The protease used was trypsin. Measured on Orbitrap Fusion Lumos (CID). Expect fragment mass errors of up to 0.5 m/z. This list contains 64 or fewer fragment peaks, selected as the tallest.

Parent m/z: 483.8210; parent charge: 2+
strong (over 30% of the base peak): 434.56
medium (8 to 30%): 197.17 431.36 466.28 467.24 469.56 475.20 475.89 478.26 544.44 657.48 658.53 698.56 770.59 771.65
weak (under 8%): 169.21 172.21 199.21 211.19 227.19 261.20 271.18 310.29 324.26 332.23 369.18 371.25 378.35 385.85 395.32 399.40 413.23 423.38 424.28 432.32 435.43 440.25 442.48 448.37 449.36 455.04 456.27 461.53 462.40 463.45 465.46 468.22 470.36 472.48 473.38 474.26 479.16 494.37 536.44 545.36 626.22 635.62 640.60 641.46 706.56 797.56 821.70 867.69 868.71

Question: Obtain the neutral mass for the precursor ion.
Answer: 965.627 Da, obtained as 2 × (m/z − 1.00728).

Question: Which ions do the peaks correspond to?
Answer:
a2 169.21
b2 197.17
y2 261.20
b3 310.29
y3 332.23
a4 395.32
b4 423.38
b4 isotope 424.28
y4 431.36
y4 isotope 432.32
y8^2 434.56
parent-H2O^2 475.20
b5 536.44
y5 544.44
y5 isotope 545.36
b6 635.62
y6 657.48
y6 isotope 658.53
b7 706.56
y7 770.59
y7 isotope 771.65
y8 867.69
y8 isotope 868.71

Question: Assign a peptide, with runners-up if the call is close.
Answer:
1. VPIILVANK, probability 0.99

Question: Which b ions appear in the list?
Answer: b2, b3, b4, b5, b6 and b7.

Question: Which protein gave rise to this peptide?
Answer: Rho-related GTP-binding protein RhoB (Rhob, P62746), residues 110 to 118.

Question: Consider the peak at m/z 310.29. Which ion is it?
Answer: The peak at m/z 310.29 is assigned to b3, which represents the first 3 residues (VPI), charge 1+.

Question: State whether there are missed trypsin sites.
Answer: The peptide contains none.